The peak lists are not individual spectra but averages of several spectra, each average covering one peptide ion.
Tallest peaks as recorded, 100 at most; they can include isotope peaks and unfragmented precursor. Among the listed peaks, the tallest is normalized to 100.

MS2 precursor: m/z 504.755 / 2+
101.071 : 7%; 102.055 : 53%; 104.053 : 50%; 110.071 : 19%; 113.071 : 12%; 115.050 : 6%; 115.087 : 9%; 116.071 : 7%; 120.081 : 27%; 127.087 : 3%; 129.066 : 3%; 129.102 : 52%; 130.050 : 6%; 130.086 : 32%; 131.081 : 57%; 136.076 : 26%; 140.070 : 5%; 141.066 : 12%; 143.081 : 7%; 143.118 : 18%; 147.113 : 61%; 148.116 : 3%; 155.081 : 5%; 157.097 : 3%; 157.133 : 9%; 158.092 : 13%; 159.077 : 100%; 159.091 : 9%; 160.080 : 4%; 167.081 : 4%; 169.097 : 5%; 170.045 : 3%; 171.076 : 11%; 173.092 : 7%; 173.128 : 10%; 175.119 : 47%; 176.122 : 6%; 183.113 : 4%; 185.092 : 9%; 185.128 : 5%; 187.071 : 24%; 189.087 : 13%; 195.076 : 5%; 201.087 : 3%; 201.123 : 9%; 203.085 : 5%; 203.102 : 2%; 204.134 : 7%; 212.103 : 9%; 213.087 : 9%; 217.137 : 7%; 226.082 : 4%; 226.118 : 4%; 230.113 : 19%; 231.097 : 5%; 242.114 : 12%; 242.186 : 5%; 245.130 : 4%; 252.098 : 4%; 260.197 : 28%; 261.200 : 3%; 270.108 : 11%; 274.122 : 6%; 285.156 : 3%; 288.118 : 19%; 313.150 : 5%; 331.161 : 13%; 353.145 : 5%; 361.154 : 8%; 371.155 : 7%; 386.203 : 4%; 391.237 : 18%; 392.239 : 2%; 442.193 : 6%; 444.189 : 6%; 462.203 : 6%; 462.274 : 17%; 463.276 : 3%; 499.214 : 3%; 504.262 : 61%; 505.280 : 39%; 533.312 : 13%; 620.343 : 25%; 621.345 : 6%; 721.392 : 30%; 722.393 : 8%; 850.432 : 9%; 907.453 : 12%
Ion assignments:
- 102.055: imm. E
- 104.053: imm. M
- 115.087: AA-CO internal
- 129.102: y1-H2O
- 130.086: y1-NH3
- 131.081: a2
- 141.066: b2-H2O
- 143.081: AA internal
- 147.113: y1
- 148.116: y1 isotope
- 159.077: b2
- 160.080: b2 isotope
- 171.076: TS-H2O internal
- 187.071: GE internal
- 189.087: TS internal
- 203.085: AM internal
- 203.102: ET-CO internal
- 212.103: SAA-H2O internal
- 213.087: ET-H2O internal
- 217.137: ML-CO internal
- 230.113: SAA internal
- 231.097: ET internal
- 242.186: y2-H2O
- 245.130: ML internal
- 260.197: y2
- 261.200: y2 isotope
- 270.108: b3-H2O
- 274.122: AAM internal
- 288.118: b3
- 331.161: TSAA internal
- 361.154: SAAM internal
- 371.155: b4-H2O
- 391.237: y3
- 392.239: y3 isotope
- 462.274: y4
- 463.276: y4 isotope
- 533.312: y5
- 620.343: y6
- 621.345: y6 isotope
- 721.392: y7
- 722.393: y7 isotope
- 850.432: y8
- 907.453: y9
Top candidate: TGETSAAMLK [0.99]
Modified residues: none; Theoretical neutral mass: 1007.4957 Da; Intensity explained: 63%; Bond coverage: 9 of 9; Protein match: Triosephosphate isomerase (tpiA, P0A858); Organism: Escherichia coli; Order taken from the database: none

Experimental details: The sample material stems from Escherichia coli. Tandem mass spectra were obtained by HCD.